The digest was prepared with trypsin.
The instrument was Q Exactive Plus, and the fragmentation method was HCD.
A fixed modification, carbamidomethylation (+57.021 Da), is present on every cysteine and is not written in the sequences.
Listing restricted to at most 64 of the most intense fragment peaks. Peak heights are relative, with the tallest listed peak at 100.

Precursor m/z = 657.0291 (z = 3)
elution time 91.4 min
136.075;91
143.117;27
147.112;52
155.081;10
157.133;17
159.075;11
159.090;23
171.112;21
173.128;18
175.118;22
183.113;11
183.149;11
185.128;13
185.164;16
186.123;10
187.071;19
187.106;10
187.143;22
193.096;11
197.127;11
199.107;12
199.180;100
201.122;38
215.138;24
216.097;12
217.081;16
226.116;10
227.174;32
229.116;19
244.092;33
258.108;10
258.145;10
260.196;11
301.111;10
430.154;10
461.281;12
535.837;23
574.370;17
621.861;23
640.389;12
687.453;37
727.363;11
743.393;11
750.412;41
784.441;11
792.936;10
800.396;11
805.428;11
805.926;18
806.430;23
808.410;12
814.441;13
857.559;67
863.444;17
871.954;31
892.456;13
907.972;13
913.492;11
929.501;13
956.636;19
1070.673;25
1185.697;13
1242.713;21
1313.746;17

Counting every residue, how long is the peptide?
Number of residues: 19.

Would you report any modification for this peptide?
Yes, this peptide carries deamidation on Q6.

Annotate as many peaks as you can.
147.112  y(1) +K
461.281  y(4) +RGT
574.370  y(5) +L
687.453  y(6) +L
857.559  y(8) +GI
956.636  y(9) +V
1070.673  y(10) +N
535.837  y(10)++
1185.697  y(11) +D
1242.713  y(12) +G
621.861  y(12)++
1313.746  y(13) +A
750.412  y(15)++ +GQ[Deamidated]
814.441  y(16)++ +Q
871.954  y(17)++ +D
227.174  b(2) +LL
727.363  b(7)
805.428  y(16)-H2O++
805.926  y(16)-NH3++
863.444  y(17)-NH3++
199.180  a(2)
143.117  int GI-CO
159.075  int GT
171.112  int GI
187.071  int GQ[Deamidated]
201.122  int LD-CO
216.097  int DQ-CO
229.116  int LD
244.092  int DQ
258.108  int GQ[Deamidated]A
430.154  int DQGQ[Deamidated]
806.430  y(16)-NH3++ isotope

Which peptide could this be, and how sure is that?
LLDQGQ[Deamidated]AGDNVGILLRGTK
P(correct): 95%

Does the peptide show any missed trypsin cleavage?
1: after R16.